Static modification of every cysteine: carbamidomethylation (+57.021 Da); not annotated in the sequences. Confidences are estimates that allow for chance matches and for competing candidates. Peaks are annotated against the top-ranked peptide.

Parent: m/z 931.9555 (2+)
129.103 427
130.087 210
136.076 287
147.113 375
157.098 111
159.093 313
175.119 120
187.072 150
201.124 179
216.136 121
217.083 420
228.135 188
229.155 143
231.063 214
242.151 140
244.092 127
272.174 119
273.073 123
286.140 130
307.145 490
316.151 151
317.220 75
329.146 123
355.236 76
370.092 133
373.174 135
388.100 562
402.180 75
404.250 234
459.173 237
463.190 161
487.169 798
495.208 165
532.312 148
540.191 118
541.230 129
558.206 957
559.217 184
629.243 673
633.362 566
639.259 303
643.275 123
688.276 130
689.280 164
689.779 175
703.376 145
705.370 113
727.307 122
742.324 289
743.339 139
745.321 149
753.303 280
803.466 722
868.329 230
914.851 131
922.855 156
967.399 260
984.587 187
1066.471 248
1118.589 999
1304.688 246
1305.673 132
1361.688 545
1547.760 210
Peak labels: 147.113 y1, 317.220 y3, 404.250 y4, 532.312 y5, 633.362 y6, 803.466 y8, 1118.589 y10, 1361.688 y12, 1547.760 y14, 217.083 b2, 316.151 b3, 373.174 b4, 745.321 b7, 129.103 y1-H2O, 130.087 y1-NH3, 541.230 b6-H2O, 727.307 b7-H2O, 244.092 internal-GEG, 286.140 internal-VGE, 159.093 immonium W
Peptide call: TDVGEGWWEGITQSGIK (prob. 99%)
Formula: C83H123N21O28 | Protein match: Sorting nexin (NEMVEDRAFT_v1g176880, A7REN9) | Measured neutral mass: 1861.896 Da | Order not fixed by the main ion series: T1-D2, G6-W7, W8-E9, G10-I11, G15-I16

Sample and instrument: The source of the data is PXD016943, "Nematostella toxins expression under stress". Source organism: Nematostella vectensis. The sample: material: whole polyps (3 females pooled); strain: North Carolina population; treatment: control (20 °C, normal conditions). The protease here was trypsin. Mass spectrometer Q Exactive, fragmentation HCD.